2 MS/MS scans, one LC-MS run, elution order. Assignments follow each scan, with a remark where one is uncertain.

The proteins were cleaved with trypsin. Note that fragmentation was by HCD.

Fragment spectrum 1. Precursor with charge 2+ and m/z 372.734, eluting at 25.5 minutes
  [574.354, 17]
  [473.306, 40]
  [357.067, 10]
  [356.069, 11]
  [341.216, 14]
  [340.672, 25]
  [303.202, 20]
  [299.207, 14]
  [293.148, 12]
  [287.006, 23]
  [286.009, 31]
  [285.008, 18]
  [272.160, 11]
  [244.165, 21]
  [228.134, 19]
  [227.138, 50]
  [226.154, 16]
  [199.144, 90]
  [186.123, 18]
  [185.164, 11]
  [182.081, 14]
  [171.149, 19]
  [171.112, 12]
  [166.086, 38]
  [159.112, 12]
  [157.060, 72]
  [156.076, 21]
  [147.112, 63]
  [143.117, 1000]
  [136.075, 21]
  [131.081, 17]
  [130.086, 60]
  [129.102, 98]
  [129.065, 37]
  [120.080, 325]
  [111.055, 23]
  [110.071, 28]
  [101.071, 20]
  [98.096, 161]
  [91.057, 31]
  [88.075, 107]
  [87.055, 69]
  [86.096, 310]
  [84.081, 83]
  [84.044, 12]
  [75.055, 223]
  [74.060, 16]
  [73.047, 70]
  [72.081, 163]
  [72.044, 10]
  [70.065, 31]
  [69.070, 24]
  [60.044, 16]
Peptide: [+57.0215]-ITGLGVK [outside chance, 35%]
Observed mass: 743.453 Da
Identified fragments:
y1 147.112
y3 303.202
y5 473.306
y6 574.354
b1 171.112
b2 272.160
y1-H2O 129.102
y1-NH3 130.086
a1 143.117
a2 244.165
int GLG 228.134
immonium V 72.081
immonium T 74.060
immonium K-NH3 84.081
immonium L/I 86.096

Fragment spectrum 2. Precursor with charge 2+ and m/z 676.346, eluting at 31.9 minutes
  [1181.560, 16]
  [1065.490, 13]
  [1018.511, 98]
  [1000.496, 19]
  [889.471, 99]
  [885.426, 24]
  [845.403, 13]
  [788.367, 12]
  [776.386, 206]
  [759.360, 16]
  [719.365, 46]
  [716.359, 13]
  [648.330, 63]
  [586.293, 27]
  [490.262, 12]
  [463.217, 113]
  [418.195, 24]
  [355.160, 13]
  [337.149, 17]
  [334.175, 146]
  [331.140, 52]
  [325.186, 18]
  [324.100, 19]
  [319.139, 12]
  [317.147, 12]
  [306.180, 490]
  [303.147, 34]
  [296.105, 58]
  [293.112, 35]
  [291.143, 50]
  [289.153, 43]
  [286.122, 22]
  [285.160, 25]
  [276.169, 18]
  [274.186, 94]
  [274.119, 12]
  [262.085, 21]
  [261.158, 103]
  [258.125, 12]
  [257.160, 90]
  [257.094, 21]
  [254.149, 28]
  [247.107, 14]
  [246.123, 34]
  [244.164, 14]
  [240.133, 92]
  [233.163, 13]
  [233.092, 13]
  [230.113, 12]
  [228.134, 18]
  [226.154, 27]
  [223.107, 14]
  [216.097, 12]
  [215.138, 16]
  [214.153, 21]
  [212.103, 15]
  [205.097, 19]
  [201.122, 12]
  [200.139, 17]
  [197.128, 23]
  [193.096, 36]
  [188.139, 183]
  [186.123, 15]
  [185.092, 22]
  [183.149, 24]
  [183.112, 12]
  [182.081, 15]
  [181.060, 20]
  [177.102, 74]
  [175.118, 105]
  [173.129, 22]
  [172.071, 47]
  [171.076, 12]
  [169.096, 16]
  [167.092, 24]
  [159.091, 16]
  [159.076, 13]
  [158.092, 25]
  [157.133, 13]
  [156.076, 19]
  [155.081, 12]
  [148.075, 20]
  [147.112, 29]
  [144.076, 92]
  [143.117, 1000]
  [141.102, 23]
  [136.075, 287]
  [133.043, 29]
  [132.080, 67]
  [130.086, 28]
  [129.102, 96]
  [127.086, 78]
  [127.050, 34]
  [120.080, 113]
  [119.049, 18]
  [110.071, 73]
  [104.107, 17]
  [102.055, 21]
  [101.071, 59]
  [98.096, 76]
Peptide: [+57.0215]-LYEIGAGTSEVR [favoured, 70%]
Observed mass: 1350.677 Da
Identified fragments:
y1 175.118
y2 274.186
y4 490.262
y6 648.330
y7 719.365
y8 776.386
y9 889.471
y10 1018.511
b2 334.175
b3 463.217
y1-NH3 158.092
y2-NH3 257.160
y8-NH3 759.360
y10-H2O 1000.496
a1 143.117
a2 306.180
int GT 159.076
int AGT-H2O 212.103
int AGT 230.113
int YE 293.112
immonium E 102.055
immonium Y 136.075